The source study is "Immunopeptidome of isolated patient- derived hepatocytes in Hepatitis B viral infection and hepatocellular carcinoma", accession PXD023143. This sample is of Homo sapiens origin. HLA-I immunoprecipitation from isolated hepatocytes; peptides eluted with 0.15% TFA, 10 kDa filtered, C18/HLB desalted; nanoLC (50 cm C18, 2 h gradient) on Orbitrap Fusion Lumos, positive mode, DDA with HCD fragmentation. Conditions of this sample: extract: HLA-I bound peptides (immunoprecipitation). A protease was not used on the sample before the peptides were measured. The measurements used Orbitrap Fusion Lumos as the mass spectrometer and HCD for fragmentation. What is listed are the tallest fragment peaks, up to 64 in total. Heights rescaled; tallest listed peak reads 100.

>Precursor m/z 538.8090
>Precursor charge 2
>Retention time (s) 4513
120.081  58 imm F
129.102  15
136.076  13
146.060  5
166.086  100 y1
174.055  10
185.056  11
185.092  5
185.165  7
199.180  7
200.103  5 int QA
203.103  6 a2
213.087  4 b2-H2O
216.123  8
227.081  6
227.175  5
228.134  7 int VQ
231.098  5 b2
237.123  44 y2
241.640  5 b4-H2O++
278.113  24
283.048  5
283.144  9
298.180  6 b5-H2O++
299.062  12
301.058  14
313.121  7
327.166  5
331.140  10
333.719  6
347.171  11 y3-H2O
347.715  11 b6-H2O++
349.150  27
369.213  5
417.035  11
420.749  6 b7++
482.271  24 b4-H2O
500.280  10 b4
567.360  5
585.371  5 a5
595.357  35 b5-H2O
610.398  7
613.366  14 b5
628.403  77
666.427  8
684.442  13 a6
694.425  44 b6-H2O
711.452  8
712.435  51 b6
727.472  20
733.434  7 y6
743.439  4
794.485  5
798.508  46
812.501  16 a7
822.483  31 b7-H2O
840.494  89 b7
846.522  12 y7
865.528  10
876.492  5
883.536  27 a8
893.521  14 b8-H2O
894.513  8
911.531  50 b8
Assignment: ETLRLVQAF (secure)
Molecular formula: C49H81N13O14
Precursor error: +0.8 ppm
Bonds covered: 7 of 8